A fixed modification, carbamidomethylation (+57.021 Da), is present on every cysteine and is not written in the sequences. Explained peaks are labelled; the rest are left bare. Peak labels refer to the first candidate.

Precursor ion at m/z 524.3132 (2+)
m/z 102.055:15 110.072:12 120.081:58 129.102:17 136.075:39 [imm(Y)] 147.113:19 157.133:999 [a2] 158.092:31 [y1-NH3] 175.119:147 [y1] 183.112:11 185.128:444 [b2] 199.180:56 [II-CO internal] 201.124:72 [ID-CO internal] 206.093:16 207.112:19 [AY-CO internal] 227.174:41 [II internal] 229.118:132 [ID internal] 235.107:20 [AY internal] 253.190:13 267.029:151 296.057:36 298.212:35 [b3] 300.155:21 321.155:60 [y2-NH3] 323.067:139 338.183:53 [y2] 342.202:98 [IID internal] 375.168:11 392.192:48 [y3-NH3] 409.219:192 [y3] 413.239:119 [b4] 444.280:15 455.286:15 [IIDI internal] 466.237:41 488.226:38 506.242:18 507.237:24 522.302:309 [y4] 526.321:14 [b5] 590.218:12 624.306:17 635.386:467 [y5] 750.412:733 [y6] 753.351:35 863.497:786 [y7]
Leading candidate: AIIDILAYR
Certainty: almost certain, 99%
Modified residues: none
Molecular formula: C49H82N12O13
Monoisotopic mass: 1046.6124 Da
Share of listed intensity explained: 87%
Cleavages seen: 7 of 8
Source protein: Annexin (anxa13, Q6PHG3)
Position in protein: 36-44
Protein's organism: Danio rerio
Precursor neutral mass: 1046.612 Da
Order not fixed by the main ion series: A1-I2

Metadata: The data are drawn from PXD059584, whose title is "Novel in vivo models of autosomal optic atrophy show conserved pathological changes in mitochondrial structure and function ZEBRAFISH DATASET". The sample was obtained from Danio rerio. Sample details: material: larval heads. Protease: trypsin. Data acquired on Q Exactive. Fragment m/z values are singly charged equivalents where a charge could be assigned, and as recorded otherwise.